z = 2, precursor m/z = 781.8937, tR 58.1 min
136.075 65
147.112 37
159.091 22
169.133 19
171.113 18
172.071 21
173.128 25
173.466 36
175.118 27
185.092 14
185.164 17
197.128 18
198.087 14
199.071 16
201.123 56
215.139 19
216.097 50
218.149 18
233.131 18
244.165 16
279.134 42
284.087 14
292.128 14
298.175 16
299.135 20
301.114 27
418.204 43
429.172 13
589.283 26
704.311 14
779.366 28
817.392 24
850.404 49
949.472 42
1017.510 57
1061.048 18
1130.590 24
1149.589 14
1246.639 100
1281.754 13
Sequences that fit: {"NTTPSIVAFVDGGER": "confident, 99%"}
Formula: C67H107N19O24
Calculated monoisotopic mass: 1561.7736 Da
Matched intensity: 37%
Measured neutral mass: 1561.773 Da
Order taken from the database: N1-T2, S5-I6, F9-D11, G12-E14
Labelled peaks:
| m/z | ion |
|---|---|
| 175.118 | y1 |
| 198.087 | b2-H2O |
| 199.071 | b2-NH3 |
| 216.097 | b2 |
| 298.175 | int(PSI) |
| 299.135 | b3-H2O |
| 418.204 | y4 |
| 779.366 | y7 |
| 850.404 | y8 |
| 949.472 | y9 |
| 1149.589 | y11 |
| 1246.639 | y12 |

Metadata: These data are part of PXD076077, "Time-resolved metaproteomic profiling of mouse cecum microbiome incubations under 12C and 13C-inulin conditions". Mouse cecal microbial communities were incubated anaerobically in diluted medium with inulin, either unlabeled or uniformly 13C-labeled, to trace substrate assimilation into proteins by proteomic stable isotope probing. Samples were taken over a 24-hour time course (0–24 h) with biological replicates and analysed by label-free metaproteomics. Peptides were generated by digestion with trypsin. Instrument: Orbitrap Fusion; fragmentation: HCD.